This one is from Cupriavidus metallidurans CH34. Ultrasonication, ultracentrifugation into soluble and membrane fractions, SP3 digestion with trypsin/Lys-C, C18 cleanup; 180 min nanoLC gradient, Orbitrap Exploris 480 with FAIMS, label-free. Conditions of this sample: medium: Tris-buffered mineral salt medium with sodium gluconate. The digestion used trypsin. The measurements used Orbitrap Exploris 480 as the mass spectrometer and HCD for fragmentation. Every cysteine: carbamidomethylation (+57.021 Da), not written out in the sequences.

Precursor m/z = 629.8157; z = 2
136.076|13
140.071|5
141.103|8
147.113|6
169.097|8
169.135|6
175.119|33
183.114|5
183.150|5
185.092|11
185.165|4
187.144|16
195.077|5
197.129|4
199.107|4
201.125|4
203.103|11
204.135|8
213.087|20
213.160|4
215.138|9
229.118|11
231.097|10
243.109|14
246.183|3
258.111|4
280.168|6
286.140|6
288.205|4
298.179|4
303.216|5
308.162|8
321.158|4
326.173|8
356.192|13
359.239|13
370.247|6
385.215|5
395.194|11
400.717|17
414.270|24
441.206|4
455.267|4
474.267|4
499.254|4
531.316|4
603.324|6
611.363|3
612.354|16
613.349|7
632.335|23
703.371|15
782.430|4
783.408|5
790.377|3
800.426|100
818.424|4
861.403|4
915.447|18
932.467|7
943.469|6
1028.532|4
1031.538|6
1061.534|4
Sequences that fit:
#1 ETLDPAGTDALR (0.99)
Mods: none; Cleavages seen: 9 of 11; Protein match: DNA-binding protein (Rmet_4823, Q1LDU1); Order not fixed by the main ion series: E1-T2, G7-T8
Peak annotations: y8 at 800.43; y1 at 175.12; y6 at 632.34; b2-H2O at 213.09; y9 at 915.45; y8(2+) at 400.72; internal TL-CO at 187.14; y7 at 703.37; y3 at 359.24; internal LD at 229.12; a2 at 203.10; b2 at 231.10; internal TL at 215.14; internal PA at 169.10; b3-H2O at 326.17; internal PA-CO at 141.10; y4 at 474.27; y2 at 288.21; internal LD-CO at 201.13; internal TL-H2O at 197.13; y10 at 1028.53